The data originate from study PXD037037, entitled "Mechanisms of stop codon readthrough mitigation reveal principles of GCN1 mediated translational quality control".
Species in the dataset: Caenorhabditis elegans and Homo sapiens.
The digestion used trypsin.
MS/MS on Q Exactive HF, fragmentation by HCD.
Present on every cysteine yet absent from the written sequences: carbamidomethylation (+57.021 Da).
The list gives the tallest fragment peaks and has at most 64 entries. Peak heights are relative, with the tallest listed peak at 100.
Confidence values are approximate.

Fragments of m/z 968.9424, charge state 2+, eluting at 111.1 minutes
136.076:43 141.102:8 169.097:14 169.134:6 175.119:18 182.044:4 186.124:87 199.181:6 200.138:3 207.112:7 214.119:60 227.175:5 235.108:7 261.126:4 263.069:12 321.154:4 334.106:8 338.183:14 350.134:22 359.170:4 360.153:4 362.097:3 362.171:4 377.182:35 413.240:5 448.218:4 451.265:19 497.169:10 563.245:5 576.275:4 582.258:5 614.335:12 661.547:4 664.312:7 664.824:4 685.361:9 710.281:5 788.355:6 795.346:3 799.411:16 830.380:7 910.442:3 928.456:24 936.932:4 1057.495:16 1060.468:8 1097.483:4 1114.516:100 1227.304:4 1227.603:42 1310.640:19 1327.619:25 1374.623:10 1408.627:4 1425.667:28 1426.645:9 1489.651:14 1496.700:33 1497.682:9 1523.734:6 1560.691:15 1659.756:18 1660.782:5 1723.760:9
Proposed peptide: NVYADM(ox)LGEENAYLYR
Match probability: 99%
Modified residues: oxidation on M6; Chemical formula: C85H125N21O29S; Monoisotopic mass: 1935.8673 Da; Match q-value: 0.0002; Precursor neutral mass: 1935.870 Da; Residues the ladder does not order: N1-V2
What each peak is: 136.076: imm(Y); 175.119: y(1); 186.124: a(2); 207.112: int YA-CO; 214.119: b(2); 235.108: int YA; 261.126: int M(ox)L; 263.069: int DM(ox); 321.154: y(2)-NH3; 334.106: int ADM(ox); 338.183: y(2); 350.134: int YAD; 359.170: b(3)-H2O; 360.153: b(3)-NH3; 377.182: b(3); 448.218: b(4); 451.265: y(3); 497.169: int YADM(ox); 563.245: b(5); 614.335: y(4); 685.361: y(5); 710.281: b(6); 799.411: y(6); 910.442: y(7)-H2O; 928.456: y(7); 1057.495: y(8); 1097.483: y(9)-NH3; 1114.516: y(9); 1227.603: y(10); 1310.640: y(11)-CH4SO; 1374.623: y(11); 1425.667: y(12)-CH4SO; 1489.651: y(12); 1496.700: y(13)-CH4SO; 1560.691: y(13); 1659.756: y(14)-CH4SO; 1723.760: y(14)
Likely also present: LLADPVPGISANPDESNAR, charge 2, m/z 968.50; its peaks: 227.175: b(2); 413.240: b(4); 576.275: y(5); 788.355: y(7); 1060.468: y(10); 1327.619: y(13); 1523.734: y(15)